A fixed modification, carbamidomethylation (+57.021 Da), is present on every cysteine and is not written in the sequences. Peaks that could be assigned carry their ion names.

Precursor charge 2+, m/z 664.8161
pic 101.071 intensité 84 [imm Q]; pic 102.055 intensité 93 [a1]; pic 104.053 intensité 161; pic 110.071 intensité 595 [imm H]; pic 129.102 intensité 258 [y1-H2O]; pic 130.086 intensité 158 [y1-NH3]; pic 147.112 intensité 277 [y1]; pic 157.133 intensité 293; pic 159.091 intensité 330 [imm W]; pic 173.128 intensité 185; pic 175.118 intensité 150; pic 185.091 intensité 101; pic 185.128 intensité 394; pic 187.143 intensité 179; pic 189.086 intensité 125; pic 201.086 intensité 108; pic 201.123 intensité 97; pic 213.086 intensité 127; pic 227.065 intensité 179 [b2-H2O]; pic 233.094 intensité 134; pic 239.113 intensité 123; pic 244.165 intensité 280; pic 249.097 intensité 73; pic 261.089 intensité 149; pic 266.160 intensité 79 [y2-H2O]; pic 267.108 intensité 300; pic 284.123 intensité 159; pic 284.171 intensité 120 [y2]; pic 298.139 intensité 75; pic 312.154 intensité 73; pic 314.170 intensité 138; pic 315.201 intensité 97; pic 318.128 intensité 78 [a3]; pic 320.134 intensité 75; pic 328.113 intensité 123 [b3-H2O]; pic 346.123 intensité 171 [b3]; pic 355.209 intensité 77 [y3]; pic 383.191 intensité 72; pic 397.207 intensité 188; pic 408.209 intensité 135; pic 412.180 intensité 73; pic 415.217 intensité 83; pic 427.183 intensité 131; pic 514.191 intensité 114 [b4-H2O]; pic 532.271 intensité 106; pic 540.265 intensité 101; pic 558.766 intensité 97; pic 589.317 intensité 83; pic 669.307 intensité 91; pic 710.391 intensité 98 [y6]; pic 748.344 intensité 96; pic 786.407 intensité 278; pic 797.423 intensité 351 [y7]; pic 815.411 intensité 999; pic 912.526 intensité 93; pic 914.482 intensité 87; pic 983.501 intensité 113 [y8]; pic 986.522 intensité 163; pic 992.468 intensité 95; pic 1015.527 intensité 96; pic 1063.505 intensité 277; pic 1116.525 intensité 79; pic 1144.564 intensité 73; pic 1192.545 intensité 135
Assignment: (ac)-SDTWSNIQAHK
Conf.: 99%
Could also be: none in contention
Modified residues: acetylation on the N-terminus | Formula: C57H85N17O20 | Theoretical neutral mass: 1327.6157 Da | Precursor mass error: +1.5 ppm | Bond coverage: 6 of 10 | From protein: mRNA m(6)A methyltransferase (METTL3, A0A671UJ45) | Taxon: Sparus aurata | Neutral mass: 1327.618 Da
Probably co-isolated: LAETVPEAELEK, charge 2, m/z 664.85; its peaks: b2 185.128, b3 314.170, b4 415.217, y5 589.317, y7 815.411, y8 914.482, y9 1015.527, y10 1144.564

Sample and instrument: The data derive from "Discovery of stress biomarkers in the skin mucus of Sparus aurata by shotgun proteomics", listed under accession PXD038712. Biological source: Sparus aurata. Sample conditions: material: skin mucus; treatment: hypoxia. Protease: trypsin. Analysis was carried out on Q Exactive.